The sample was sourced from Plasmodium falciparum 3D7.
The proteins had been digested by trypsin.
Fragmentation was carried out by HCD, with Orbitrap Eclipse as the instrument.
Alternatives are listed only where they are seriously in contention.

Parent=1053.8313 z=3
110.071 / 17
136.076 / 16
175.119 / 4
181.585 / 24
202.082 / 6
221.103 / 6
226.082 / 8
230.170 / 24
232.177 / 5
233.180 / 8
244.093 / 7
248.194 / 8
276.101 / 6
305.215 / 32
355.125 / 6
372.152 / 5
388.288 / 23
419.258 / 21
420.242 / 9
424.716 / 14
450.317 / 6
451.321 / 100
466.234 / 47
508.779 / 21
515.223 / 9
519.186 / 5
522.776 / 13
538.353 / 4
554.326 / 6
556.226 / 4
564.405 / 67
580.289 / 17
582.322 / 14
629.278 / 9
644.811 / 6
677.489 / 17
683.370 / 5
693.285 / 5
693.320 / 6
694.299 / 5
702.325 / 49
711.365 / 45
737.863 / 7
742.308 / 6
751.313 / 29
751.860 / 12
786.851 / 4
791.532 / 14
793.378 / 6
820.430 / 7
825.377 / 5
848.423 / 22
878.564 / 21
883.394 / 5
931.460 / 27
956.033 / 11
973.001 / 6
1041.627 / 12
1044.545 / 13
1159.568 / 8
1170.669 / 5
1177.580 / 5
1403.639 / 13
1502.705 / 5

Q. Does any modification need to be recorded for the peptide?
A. Yes, the peptide has a TMTpro tag on the N-terminus, phosphorylation on T5, oxidation on M11 and a TMTpro tag on K20.

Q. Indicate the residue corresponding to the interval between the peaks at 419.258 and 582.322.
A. They sit 163.064 apart, and that matches tyrosine (Y) (residue mass 163.063).

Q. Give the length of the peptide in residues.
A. It contains 20 residues.

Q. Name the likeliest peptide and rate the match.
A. [+304.2071]-NYEHT[+79.9663]IDEDVM[+15.9949]QNEYSNIIK[+304.2071], near certain, 99%

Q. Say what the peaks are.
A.
- immonium H, 110.071
- immonium Y, 136.076
- int(SN), 202.082
- int(NE-H2O), 226.082
- int(NE), 244.093
- int(M[+15.9949]Q), 276.101
- cleaved tag, 305.215
- int(QNE), 372.152
- b1, 419.258
- b4++, 424.716
- y1, 451.321
- b5-H3PO4++, 466.234
- b5++, 515.223
- int(M[+15.9949]QNE), 519.186
- b6-H3PO4++, 522.776
- a2, 554.326
- y2, 564.405
- b7-H3PO4++, 580.289
- b2, 582.322
- b7++, 629.278
- b8-H3PO4++, 644.811
- y3, 677.489
- a3, 683.370
- b9-H3PO4++, 702.325
- b3, 711.365
- b9-H2O++, 742.308
- b9++, 751.313
- b10-H3PO4++, 751.860
- y4, 791.532
- a4, 820.430
- b11-H3PO4++, 825.377
- b4, 848.423
- y5, 878.564
- b5-H3PO4, 931.460
- y6, 1041.627
- b6-H3PO4, 1044.545
- b7-H3PO4, 1159.568
- y7, 1170.669
- b9-H3PO4, 1403.639
- b10-H3PO4, 1502.705

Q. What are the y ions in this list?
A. y1, y2, y3, y4, y5, y6 and y7.

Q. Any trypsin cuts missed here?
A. Missed cleavages: none.

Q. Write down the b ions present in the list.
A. b1, b2, b3, b4, b5, b7 and b9.

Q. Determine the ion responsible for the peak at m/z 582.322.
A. The ion b2 accounts for m/z 582.322: the first 2 residues (NY), charge 1+.